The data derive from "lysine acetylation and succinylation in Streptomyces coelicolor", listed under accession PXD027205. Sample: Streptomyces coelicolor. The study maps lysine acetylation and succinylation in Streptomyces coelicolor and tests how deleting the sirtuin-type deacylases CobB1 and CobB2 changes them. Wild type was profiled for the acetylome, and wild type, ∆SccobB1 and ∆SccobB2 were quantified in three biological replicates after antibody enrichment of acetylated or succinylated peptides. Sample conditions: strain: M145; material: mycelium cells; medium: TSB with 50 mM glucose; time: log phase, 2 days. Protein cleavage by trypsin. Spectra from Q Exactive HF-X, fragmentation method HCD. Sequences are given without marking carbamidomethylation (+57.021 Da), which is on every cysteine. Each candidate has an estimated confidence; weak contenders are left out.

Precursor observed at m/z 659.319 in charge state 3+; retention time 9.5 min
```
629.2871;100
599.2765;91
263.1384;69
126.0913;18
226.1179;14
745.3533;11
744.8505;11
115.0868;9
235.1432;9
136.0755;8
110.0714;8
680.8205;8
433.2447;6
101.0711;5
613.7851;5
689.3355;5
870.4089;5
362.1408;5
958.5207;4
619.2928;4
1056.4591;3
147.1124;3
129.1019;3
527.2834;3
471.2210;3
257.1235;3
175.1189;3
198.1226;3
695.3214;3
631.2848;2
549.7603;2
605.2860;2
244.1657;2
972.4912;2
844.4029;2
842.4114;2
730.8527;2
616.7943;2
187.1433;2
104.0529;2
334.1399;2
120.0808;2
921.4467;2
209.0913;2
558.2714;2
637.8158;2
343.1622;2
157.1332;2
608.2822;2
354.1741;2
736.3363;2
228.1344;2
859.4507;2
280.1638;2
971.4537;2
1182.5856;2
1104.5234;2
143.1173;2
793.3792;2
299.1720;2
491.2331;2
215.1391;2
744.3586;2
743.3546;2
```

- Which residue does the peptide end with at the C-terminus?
  Phenylalanine, i.e. F.

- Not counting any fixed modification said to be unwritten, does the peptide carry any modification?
  Yes. The peptide carries the following: acetylation on K3.

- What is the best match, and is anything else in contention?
  VYK[Acetyl]GDQHPHGAQQPQPF (secure)

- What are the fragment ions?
  744.36 y6
263.14 b2
433.24 b3
605.29 b5
870.41 b7
1104.52 b9
616.79 b11^2
680.82 b12^2
744.85 b13^2
793.38 b14^2
471.22 y4-NH3
599.28 y5-NH3
613.79 y11-NH3^2
608.28 b11-NH3^2
736.34 b13-NH3^2
235.14 a2
842.41 a7
198.12 int(QP-CO)
226.12 int(QP)
228.13 int(K[Acetyl]G)
257.12 int(QQ)
343.16 int(K[Acetyl]GD)
354.17 int(QQP)
491.23 int(PHGAQ)
619.29 int(PHGAQQ)
101.07 Q immonium
110.07 H immonium
120.08 F immonium
126.09 K(ac)-NH3 immonium
136.08 Y immonium
143.12 K(ac) immonium
745.35 b13^2 M+1

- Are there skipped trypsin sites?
  Count: 0.

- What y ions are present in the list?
  y6.

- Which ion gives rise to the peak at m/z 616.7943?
  The ion b11^2 accounts for m/z 616.7943: the first 11 residues (VYKGDQHPHGA), charge 2+.

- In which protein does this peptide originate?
  Large ribosomal subunit protein uL13 (rplM, Q53874), residues 124 to 140.